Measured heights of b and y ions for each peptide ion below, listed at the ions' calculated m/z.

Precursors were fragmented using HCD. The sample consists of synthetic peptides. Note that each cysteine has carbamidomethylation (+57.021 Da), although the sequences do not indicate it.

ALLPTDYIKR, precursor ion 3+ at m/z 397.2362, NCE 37
175.119[0.610] = y1, 185.128[0.450] = b2, 290.184[0.070] = y4²⁺, 303.214[0.170] = y2, 347.698[0.040] = y5²⁺, 398.222[0.080] = y6²⁺,
416.298[0.210] = y3, 446.748[0.240] = y7²⁺, 579.361[0.740] = y4, 694.388[0.650] = y5, 795.436[1.000] = y6, 892.489[0.150] = y7

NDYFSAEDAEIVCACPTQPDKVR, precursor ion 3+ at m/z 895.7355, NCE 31
175.119[0.070] = y1, 230.077[0.700] = b2, 274.187[0.050] = y2, 393.140[1.000] = b3, 402.282[0.140] = y3, 540.209[0.060] = b4,
614.362[0.440] = y5, 627.241[0.040] = b5, 666.313[0.100] = y11²⁺, 715.848[0.090] = y12²⁺, 742.421[0.070] = y6, 772.390[0.140] = y13²⁺,
836.911[0.090] = y14²⁺, 843.468[0.050] = y7, 872.429[0.130] = y15²⁺, 929.943[0.160] = y16²⁺, 940.521[0.600] = y8, 994.464[0.190] = y17²⁺,
1029.983[0.210] = y18²⁺, 1073.499[0.610] = y19²⁺, 1100.552[0.280] = y9, 1147.033[0.370] = y20²⁺, 1171.589[0.260] = y10, 1228.565[0.110] = y21²⁺,
1331.620[0.450] = y11, 1430.688[0.330] = y12, 1543.772[0.080] = y13

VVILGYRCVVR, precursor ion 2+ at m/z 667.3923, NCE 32
175.119[1.000] = y1, 199.144[0.850] = b2, 274.187[0.050] = y2, 312.228[0.480] = b3, 373.256[0.030] = y3, 425.312[0.060] = b4,
426.729[0.030] = y6²⁺, 455.240[0.050] = y7²⁺, 481.268[0.020] = b8²⁺, 482.334[0.030] = b5, 511.782[0.080] = y8²⁺, 533.286[0.110] = y4,
568.324[0.180] = y9²⁺, 617.858[0.070] = y10²⁺, 689.388[0.020] = y5, 801.498[0.060] = b7, 909.472[0.080] = y7, 961.529[0.050] = b8,
1022.556[0.060] = y8, 1060.597[0.100] = b9, 1135.641[0.040] = y9, 1159.666[0.450] = b10

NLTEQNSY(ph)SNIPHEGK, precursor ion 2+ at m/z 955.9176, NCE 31
204.134[0.070] = y2, 228.134[0.160] = b2, 329.182[0.060] = b3, 333.177[0.070] = y3, 470.236[0.040] = y4, 567.289[1.000] = y5,
680.373[0.040] = y6, 794.416[0.030] = y7, 842.354[0.070] = y14²⁺, 881.448[0.100] = y8, 1124.477[0.040] = y9, 1211.509[0.100] = y10,
1325.552[0.150] = y11, 1344.547[0.030] = b11, 1582.653[0.030] = y13

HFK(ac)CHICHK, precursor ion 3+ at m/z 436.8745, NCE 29
147.113[0.840] = y1, 284.172[0.270] = y2, 285.135[0.600] = b2, 347.676[0.050] = y5²⁺, 376.668[0.890] = b5²⁺, 433.211[0.260] = b6²⁺,
444.202[0.690] = y3, 455.240[0.280] = b3, 512.744[0.550] = y7²⁺, 513.226[0.800] = b7²⁺, 557.286[0.510] = y4, 581.755[0.210] = b8²⁺,
586.279[1.000] = y8²⁺, 615.271[0.530] = b4, 694.345[0.190] = y5, 752.330[0.560] = b5, 854.376[0.250] = y6, 865.414[0.330] = b6,
1025.444[0.410] = b7

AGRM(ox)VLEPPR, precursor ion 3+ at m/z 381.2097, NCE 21
175.119[0.090] = y1, 185.116[0.130] = y3²⁺, 216.605[0.010] = b4²⁺, 266.139[0.110] = b5²⁺, 272.172[0.060] = y2, 322.681[0.160] = b6²⁺,
369.224[1.000] = y3, 387.202[0.120] = b7²⁺, 498.267[0.530] = y4, 507.282[0.010] = y8²⁺, 531.271[0.320] = b5, 535.792[0.050] = y9²⁺,
611.351[0.080] = y5, 644.355[0.160] = b6, 773.397[0.060] = b7

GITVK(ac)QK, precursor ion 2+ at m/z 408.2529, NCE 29
147.113[0.080] = y1, 171.113[0.260] = b2, 272.160[0.080] = b3, 272.676[0.010] = y4²⁺, 275.171[0.130] = y2, 323.200[0.060] = y5²⁺,
371.229[0.100] = b4, 445.277[0.570] = y3, 544.345[0.270] = y4, 645.393[1.000] = y5

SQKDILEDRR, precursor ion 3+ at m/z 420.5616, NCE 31
166.114[0.200] = y2²⁺, 175.119[0.140] = y1, 216.098[0.150] = b2, 223.627[0.180] = y3²⁺, 288.148[0.010] = y4²⁺, 331.220[0.140] = y2,
344.690[0.060] = y5²⁺, 401.233[0.460] = y6²⁺, 446.247[0.020] = y3, 458.746[0.550] = y7²⁺, 522.793[1.000] = y8²⁺, 572.304[0.020] = b5,
575.290[0.020] = y4, 586.823[0.050] = y9²⁺, 688.374[0.010] = y5

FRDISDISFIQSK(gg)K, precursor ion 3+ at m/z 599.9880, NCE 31
147.113[0.180] = y1, 359.216[0.080] = y5²⁺, 389.251[0.130] = y2, 424.219[0.070] = b7²⁺, 467.735[0.120] = b8²⁺, 476.283[0.510] = y3,
604.341[0.700] = y4, 717.425[0.490] = y5, 734.347[1.000] = b6, 847.431[0.350] = b7, 864.494[0.300] = y6, 934.463[0.410] = b8,
951.526[0.250] = y7, 1081.531[0.460] = b9

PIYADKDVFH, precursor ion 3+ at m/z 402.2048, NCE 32
156.077[1.000] = y1, 211.144[0.170] = b2, 303.145[0.370] = y2, 374.207[0.080] = b3, 380.685[0.100] = y6²⁺, 402.214[0.080] = y3,
416.203[0.100] = y7²⁺, 497.735[0.130] = y8²⁺, 517.241[0.210] = y4, 560.271[0.060] = b5, 645.336[0.080] = y5, 760.362[0.100] = y6,
831.400[0.160] = y7

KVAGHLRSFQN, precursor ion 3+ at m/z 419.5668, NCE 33
133.061[1.000] = y1, 228.171[0.060] = b2, 247.148[0.100] = b5²⁺, 261.119[0.030] = y2, 299.208[0.020] = b3, 356.229[0.050] = b4,
381.740[0.040] = b7²⁺, 425.256[0.070] = b8²⁺, 451.236[0.050] = y7²⁺, 479.746[0.030] = y8²⁺, 493.288[0.120] = b5, 498.791[0.510] = b9²⁺,
515.265[0.060] = y9²⁺, 562.820[0.160] = b10²⁺, 564.799[0.070] = y10²⁺, 651.321[0.080] = y5, 764.405[0.080] = y6, 958.485[0.020] = y8

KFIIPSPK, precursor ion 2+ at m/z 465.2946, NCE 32
147.113[0.254] = y1, 244.166[0.746] = y2, 276.171[0.105] = b2, 331.198[0.105] = y3, 389.255[0.119] = b3, 428.250[1.000] = y4,
502.339[0.164] = b4, 541.334[0.284] = y5, 654.419[0.493] = y6, 686.424[0.090] = b6, 801.487[0.597] = y7

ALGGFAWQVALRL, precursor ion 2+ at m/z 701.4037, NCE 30
185.128[0.300] = b2, 242.150[0.090] = b3, 299.171[0.150] = b4, 446.240[0.130] = b5, 517.277[0.130] = b6, 699.451[0.750] = y6,
703.356[0.100] = b7, 885.531[1.000] = y7, 956.568[0.830] = y8, 1103.636[0.170] = y9, 1160.657[0.130] = y10, 1217.679[0.590] = y11